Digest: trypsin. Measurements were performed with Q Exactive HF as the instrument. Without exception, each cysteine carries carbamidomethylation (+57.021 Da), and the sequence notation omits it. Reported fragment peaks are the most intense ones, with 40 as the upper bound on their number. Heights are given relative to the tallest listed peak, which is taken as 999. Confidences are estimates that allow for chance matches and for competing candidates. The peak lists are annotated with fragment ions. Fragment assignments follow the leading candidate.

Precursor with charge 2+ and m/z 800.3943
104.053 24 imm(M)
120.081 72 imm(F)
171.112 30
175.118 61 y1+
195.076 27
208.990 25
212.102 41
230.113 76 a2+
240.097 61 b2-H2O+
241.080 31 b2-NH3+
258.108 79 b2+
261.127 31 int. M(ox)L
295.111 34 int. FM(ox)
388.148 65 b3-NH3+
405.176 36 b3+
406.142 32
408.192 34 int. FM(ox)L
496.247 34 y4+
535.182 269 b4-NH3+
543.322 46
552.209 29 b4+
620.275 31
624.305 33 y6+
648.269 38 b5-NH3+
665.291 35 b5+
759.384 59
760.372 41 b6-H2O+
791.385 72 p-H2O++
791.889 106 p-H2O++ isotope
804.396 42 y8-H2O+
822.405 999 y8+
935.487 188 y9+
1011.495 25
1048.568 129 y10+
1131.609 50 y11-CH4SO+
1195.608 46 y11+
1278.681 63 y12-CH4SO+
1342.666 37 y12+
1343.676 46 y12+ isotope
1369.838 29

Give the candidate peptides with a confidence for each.
#1 QEFM(ox)LLPTGASSFR [0.99]